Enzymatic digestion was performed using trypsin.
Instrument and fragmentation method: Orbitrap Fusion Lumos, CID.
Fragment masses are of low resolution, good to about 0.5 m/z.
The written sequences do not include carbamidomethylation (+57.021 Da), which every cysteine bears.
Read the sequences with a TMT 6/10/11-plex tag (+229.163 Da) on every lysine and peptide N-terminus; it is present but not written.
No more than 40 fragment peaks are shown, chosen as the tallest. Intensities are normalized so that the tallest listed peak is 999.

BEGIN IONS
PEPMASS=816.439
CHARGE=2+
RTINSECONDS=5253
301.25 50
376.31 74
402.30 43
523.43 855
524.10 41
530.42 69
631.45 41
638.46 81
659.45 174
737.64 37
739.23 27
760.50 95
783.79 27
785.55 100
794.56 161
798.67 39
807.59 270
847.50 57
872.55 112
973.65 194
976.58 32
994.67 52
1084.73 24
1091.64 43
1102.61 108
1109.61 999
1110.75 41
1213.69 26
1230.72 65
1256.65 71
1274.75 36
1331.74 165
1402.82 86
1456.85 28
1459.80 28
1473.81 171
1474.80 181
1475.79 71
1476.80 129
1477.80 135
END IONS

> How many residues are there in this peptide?
Peptide length = 10 residues.

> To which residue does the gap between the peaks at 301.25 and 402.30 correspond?
Gap of 101.05 observed, consistent with residue mass 101.05 for threonine (T).

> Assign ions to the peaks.
376.31 y1
523.43 y2
638.46 y3
785.55 y4
872.55 y5
973.65 y6
1102.61 y7
1230.72 y8
1331.74 y9
301.25 b1
402.30 b2
530.42 b3
659.45 b4
760.50 b5
847.50 b6
994.67 b7
1109.61 b8
1256.65 b9
1084.73 y7-H2O
1213.69 y8-NH3
976.58 b7-H2O
1091.64 b8-H2O
631.45 a4
807.59 precursor-H2O++
1110.75 b8 M+1

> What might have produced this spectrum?
ATQETSFDFK
Confidence: firm
Could also be: none in contention

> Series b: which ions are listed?
b1, b2, b3, b4, b5, b6, b7, b8 and b9.

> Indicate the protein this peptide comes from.
Nucleolus and neural progenitor protein (NEPRO, Q6NW34), residues 323 to 332.